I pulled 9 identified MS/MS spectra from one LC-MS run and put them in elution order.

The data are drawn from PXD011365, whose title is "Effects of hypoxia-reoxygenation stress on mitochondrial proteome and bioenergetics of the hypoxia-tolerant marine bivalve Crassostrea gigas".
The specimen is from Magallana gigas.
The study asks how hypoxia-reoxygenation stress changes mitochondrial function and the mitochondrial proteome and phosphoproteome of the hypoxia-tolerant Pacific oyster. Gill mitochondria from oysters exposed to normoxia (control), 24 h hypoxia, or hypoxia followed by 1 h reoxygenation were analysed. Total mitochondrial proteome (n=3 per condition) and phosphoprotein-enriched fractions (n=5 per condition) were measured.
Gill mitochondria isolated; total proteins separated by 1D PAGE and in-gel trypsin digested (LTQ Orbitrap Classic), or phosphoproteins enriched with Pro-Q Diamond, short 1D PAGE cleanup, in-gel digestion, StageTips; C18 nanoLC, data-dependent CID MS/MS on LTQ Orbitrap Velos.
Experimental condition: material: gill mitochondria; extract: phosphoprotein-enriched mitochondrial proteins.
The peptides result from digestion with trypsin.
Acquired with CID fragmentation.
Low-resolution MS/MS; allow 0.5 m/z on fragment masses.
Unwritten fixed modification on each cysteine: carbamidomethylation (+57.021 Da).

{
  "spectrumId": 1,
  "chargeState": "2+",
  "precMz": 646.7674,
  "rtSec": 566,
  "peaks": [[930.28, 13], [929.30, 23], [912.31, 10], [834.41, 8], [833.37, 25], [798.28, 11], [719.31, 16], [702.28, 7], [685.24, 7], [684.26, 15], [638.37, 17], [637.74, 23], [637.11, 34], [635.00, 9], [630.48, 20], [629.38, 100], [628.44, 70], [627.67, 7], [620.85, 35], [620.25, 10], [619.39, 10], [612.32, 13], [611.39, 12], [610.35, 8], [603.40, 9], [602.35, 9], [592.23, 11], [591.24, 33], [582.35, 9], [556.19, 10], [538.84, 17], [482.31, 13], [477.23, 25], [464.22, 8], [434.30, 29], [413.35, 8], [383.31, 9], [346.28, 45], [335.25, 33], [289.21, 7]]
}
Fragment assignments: y3 (289.21) | y4 (346.28) | y5 (477.23) | y10 2+ (538.84) | b5-H2O (556.19) | y11 2+ (582.35) | y6 (591.24) | y6 13C (592.23) | p-H2O 2+ (637.74) | b6-H2O (684.26) | y7 (719.31) | b7-H2O (798.28) | y8 (833.37) | y8 13C (834.41) | b8-H2O (929.30) | b8-H2O 13C (930.28)
Possible peptides:
1. ESDQNQNMGGGR (0.99)
Formula: C47H77N19O22S; Theoretical neutral mass: 1291.5211 Da; Mass error: -0.7 ppm; Residues the ladder does not order: D3-Q4, G10-R12

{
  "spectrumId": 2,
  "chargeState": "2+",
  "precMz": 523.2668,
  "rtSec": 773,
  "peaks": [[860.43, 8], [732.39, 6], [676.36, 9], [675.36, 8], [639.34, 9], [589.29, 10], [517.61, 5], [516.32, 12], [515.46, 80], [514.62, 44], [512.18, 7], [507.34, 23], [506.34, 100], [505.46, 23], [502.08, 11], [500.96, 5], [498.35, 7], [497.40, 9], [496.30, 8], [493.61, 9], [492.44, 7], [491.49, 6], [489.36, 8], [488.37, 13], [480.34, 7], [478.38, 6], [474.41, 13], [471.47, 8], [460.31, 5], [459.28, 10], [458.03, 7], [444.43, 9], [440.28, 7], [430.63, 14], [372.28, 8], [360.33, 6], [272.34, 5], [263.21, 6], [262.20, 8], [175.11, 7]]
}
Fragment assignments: y1 (175.11) | y2 (272.34) | y8 2+ or y4 (430.63) | b5-H2O (497.40) | p-H2O 2+ (514.62) | b5 (515.46) | b5 13C (516.32)
Possible peptides:
1. SVAEQTSAPR (0.90)
Formula: C42H72N14O17; Theoretical neutral mass: 1044.5200 Da; Mass error: -0.9 ppm; Residues the ladder does not order: S1-Q5, T6-A8

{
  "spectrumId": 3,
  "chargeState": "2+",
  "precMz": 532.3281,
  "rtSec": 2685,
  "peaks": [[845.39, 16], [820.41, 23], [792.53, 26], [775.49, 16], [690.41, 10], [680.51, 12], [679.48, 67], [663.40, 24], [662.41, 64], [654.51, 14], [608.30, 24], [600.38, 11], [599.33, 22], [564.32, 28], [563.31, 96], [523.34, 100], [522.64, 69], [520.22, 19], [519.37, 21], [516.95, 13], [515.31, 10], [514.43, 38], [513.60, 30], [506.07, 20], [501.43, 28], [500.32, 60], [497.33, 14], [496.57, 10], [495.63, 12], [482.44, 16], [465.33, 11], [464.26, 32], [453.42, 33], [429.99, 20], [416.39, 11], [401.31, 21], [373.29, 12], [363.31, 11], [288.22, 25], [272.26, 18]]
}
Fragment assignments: b3 (272.26) | y8 2+ (453.42) | y4-H2O (519.37) | p-H2O 2+ (523.34) | y5 or b7-H2O (608.30) | y6 (679.48) | y6 13C (680.51) | y7-NH3 (775.49) | y7 (792.53)
Possible peptides:
1. SALIAAVYKK (0.90)
Formula: C50H86N12O13; Theoretical neutral mass: 1062.6437 Da; Mass error: -2.0 ppm; Residues the ladder does not order: S1-A2, A5-K10

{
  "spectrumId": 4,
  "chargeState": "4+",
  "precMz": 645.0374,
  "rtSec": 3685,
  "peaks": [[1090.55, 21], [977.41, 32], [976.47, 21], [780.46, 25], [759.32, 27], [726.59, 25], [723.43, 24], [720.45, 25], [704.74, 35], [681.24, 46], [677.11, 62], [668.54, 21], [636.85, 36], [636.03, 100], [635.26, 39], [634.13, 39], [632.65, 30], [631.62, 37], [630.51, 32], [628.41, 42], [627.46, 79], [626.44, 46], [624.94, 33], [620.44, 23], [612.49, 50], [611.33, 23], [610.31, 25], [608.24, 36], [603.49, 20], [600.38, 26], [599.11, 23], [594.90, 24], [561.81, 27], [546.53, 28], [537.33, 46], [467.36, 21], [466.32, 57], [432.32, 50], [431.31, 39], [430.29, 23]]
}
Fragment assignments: y3 (466.32) | y3 13C (467.36) | y4 (537.33) | y5 (608.24) | b13-H2O 2+ or y12-H2O 2+ (668.54) | y6 (723.43) | y20 3+ or y13 2+ (726.59) | y7 (780.46) | b19-H2O 2+ (976.47)
Possible peptides:
1. EAAEMGVVNHSVEQNSDGDAAYQR (0.90)
Formula: C104H161N33O42S; Theoretical neutral mass: 2576.1198 Da; Mass error: +0.3 ppm; Residues the ladder does not order: E1-D17, Y22-R24

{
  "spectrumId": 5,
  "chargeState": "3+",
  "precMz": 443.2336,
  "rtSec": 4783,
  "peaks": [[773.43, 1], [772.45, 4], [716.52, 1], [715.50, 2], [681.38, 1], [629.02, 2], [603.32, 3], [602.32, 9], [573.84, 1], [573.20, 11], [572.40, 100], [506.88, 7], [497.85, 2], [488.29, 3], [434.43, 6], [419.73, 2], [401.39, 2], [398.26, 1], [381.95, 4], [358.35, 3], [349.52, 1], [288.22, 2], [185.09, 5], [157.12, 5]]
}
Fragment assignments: a2 (157.12) | b2 (185.09) | y10 3+ (381.95) | a5 (488.29) | y9 2+ (506.88) | y10 2+ (572.40) | y11 2+ (629.02) | y6 (681.38)
Possible peptides:
1. ALMEAMANIHVK (0.90)
Formula: C57H98N16O16S2; Theoretical neutral mass: 1326.6788 Da; Mass error: +0.1 ppm; Residues the ladder does not order: E4-M6, A7-K12

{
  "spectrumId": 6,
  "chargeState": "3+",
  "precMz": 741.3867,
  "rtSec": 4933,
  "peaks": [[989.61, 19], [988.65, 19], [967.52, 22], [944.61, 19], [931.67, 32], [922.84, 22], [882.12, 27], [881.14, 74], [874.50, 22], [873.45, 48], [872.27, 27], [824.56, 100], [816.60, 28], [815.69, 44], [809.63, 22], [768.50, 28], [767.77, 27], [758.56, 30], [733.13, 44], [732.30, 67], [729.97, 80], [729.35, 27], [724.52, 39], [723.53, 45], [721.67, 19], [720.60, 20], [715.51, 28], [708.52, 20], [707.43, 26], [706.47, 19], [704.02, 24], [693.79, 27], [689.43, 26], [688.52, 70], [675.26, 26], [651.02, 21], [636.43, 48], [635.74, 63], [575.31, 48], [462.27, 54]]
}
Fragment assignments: y4 (462.27) | y5 (575.31) | y6 (688.52) | y6 13C (689.43) | b15 2+ (767.77) | b16 2+ (824.56) | y8 (873.45) | y8 13C (874.50) | b17 2+ (881.14) | b18 2+ (931.67)
Possible peptides:
1. EALHPVGITTDSQGQILTADR (0.90)
Formula: C94H156N28O34; Theoretical neutral mass: 2221.1339 Da; Mass error: +2.0 ppm; Residues the ladder does not order: E1-Q13, G14-Q15, A19-R21

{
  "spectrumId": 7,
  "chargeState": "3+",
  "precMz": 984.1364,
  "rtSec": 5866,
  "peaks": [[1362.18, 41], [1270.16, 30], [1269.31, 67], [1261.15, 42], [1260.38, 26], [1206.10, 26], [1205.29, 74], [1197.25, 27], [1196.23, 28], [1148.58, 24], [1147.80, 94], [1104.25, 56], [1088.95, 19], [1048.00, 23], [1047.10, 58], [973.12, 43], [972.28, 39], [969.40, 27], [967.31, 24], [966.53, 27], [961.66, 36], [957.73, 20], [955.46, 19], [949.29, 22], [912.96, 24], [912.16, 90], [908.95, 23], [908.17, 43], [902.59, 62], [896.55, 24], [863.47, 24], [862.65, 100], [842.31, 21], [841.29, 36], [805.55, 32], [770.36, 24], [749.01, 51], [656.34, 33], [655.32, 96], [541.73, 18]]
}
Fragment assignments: b7 (770.36) | b16 2+ (862.65) | b9 (969.40) | y22 2+ (1147.80)
Possible peptides:
1. KGENVELQAMPLRTVGTSELVSGGCTCG (0.90)
Formula: C120H204N36O44S3; Theoretical neutral mass: 2949.3994 Da; Mass error: -4.1 ppm; Residues the ladder does not order: K1-E6, Q8-A9, M10-G16, T17-G28

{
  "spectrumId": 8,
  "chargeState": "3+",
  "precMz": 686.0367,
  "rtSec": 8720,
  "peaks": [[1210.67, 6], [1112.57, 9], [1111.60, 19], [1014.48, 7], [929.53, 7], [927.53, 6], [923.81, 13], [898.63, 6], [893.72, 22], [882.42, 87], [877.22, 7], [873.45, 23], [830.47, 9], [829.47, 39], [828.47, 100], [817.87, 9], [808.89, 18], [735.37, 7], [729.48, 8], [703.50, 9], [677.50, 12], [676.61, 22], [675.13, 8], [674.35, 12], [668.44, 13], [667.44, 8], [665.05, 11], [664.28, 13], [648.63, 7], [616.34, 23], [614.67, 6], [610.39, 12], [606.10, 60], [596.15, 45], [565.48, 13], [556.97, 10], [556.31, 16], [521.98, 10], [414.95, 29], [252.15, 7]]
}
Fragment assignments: y7 2+ (414.95) | b11 2+ (521.98) | b12 2+ (565.48) | b13-H2O 2+ (606.10) | b7 (616.34) | y12 2+ (664.28) | b8 (729.48) | y7 (828.47) | y7 13C (829.47) | b18 2+ (877.22) | y8 (927.53) | b10 (929.53) | y9 (1014.48) | b12-H2O (1111.60) | b12-H2O 13C (1112.57) | b13-H2O (1210.67)
Possible peptides:
1. SGGDSLVLTVISVPEQVAER (0.90)
Formula: C88H150N24O32; Theoretical neutral mass: 2055.0848 Da; Mass error: +1.7 ppm; Residues the ladder does not order: S1-V7, T9-V10, P14-A18, E19-R20

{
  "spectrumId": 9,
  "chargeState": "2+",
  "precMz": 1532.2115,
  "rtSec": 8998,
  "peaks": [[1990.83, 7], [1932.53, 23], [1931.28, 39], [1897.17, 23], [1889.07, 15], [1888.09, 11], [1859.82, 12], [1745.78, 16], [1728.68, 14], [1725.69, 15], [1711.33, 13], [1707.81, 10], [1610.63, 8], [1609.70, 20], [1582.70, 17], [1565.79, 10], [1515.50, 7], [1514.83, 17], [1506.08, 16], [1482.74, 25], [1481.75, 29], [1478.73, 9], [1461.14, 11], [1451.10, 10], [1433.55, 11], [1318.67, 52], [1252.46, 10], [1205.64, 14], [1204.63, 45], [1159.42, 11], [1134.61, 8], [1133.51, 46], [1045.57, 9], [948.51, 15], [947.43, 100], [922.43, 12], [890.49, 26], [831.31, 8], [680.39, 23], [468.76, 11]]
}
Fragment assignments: y5 (680.39) | y7 (890.49) | y8 (947.43) | b9-NH3 (1045.57) | y9 (1133.51) | y9 13C (1134.61) | b10-NH3 (1159.42) | y10 (1204.63) | y10 13C (1205.64) | y11 (1318.67) | y12 (1481.75) | y12 13C (1482.74) | b13 (1582.70) | y13 (1609.70) | y13 13C (1610.63) | y14-NH3 (1707.81) | b14-NH3 (1728.68) | b14 (1745.78) | b15 (1859.82) | y15 (1888.09) | y15 13C (1889.07)
Possible peptides:
1. VSEIENEFNNYDQYNAWGPIYQEIK (0.90)
Formula: C139H195N33O46; Theoretical neutral mass: 3062.3934 Da; Mass error: +4.9 ppm; Residues the ladder does not order: V1-N10, Y11-D12, P19-I20, Y21-K25